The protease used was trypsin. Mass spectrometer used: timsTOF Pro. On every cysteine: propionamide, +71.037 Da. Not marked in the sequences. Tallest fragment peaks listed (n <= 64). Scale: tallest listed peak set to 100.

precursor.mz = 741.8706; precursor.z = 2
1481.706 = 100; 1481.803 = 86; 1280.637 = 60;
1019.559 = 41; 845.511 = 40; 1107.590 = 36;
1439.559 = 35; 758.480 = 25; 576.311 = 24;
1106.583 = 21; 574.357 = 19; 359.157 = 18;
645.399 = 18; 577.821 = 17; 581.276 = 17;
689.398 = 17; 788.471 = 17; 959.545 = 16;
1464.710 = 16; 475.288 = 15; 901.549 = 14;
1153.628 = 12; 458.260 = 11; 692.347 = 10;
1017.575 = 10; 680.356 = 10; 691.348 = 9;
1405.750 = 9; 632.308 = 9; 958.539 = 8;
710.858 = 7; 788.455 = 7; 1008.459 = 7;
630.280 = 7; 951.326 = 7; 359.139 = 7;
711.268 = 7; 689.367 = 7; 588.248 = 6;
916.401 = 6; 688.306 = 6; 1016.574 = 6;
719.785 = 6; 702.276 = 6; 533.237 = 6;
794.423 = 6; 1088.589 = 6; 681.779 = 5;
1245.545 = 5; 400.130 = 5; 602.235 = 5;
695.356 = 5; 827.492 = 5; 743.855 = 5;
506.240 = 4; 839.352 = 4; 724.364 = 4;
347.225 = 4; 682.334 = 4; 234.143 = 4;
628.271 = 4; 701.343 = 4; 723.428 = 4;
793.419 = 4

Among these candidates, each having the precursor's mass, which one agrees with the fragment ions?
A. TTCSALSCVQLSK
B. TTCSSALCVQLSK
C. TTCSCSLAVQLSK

Option C: TTCSCSLAVQLSK.

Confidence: confident, 99%
Fragment matches: y11 1280.637, y9 1019.559, y8 845.511, y7 758.480, y10 1106.583, y5 574.357, y6 645.399, y4 475.288, y4-NH3 458.260, y12++ 691.348, y11-NH3++ 632.308, b9 1008.459, b3-H2O 359.139, y10-H2O 1088.589, y8-H2O 827.492, y3 347.225, y12-H2O++ 682.334, y2 234.143